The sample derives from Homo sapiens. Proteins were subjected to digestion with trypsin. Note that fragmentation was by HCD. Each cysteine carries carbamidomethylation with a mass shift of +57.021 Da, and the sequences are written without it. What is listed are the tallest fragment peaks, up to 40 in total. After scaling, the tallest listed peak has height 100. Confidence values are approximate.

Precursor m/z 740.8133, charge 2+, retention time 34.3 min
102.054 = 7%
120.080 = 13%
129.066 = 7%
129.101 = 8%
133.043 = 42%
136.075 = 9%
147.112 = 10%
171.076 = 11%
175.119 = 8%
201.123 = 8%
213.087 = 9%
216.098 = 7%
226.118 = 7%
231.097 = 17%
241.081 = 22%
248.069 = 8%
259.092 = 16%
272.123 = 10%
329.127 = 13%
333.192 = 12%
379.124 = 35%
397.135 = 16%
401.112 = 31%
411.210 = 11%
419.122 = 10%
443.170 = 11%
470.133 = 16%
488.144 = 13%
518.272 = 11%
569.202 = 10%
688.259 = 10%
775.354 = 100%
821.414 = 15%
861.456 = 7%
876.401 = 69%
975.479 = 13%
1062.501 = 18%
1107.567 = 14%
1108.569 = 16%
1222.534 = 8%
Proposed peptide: EECSVTPCGQWK
Confidence: 99%
Modifications: only the fixed ones; Formula: C61H93N17O22S2; Monoisotopic mass: 1479.6123 Da; Error: -0.1 ppm; Matched intensity: 66%; Backbone bonds with an ion: 8 of 11; Taxon: Homo sapiens; Order taken from the database: P7-C8, G9-Q10
Assigned peaks: 102.054 is a1, 129.101 is y1-H2O, 133.043 is C(cam) immonium, 147.112 is y1, 201.123 is internal-VT, 231.097 is a2, 241.081 is b2-H2O, 248.069 is internal-CS, 259.092 is b2, 333.192 is y2, 401.112 is b3-H2O, 419.122 is b3, 443.170 is internal-PCGQ, 488.144 is b4-H2O, 518.272 is y4, 688.259 is b6-H2O, 775.354 is y6, 876.401 is y7, 975.479 is y8, 1062.501 is y9, 1222.534 is y10